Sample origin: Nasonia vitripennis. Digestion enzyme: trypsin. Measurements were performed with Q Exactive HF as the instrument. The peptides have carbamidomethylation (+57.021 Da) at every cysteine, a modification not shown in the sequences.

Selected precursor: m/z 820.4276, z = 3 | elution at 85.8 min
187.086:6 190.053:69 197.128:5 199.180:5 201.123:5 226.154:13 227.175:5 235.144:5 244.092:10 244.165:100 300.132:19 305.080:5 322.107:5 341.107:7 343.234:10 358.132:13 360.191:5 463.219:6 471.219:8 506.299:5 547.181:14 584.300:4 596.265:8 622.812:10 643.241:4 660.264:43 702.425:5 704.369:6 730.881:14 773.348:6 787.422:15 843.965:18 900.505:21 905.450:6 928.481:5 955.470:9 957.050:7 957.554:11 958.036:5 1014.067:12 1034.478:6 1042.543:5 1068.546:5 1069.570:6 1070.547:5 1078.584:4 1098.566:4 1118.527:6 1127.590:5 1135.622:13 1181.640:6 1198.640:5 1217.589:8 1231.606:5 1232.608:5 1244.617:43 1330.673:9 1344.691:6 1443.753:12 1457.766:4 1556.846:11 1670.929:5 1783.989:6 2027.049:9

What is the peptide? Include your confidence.
[Acetyl]-M[Oxidation]DQNLLLLFDRPNEPVYVPK
How sure: 0.99

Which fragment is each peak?
y2 = 244.165; y3 = 343.234; y4 = 506.299; y6 = 702.425; y9 = 1042.543; y12++ = 730.881; y13++ = 787.422; y14++ = 843.965; y15++ = 900.505; y16++ = 957.050; y17++ = 1014.067; y19++ = 1135.622; b1 = 190.053; b2 = 305.080; b4 = 547.181; b5 = 660.264; b6 = 773.348; y2-H2O = 226.154; y8-NH3 = 928.481; y10-NH3 = 1181.640; b5-CH4SO = 596.265; b5-NH3 = 643.241; int(PV) = 197.128; int(LL-CO) = 199.180; int(LL) = 227.175; int(DQ) = 244.092; int(DQN) = 358.132; int(PVY) = 360.191; int(DQNL) = 471.219; y16++ iso1 = 957.554

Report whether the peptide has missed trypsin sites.
None present.

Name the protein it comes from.
Tyrosinase copper-binding domain-containing protein (100116823, A0A7M6UVN2), residues 1 to 20.

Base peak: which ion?
m/z 244.165, ion y2, the last 2 residues (PK), charge 1+.

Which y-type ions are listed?
y2, y3, y4, y6, y9, y12, y13, y14, y15, y16, y17 and y19.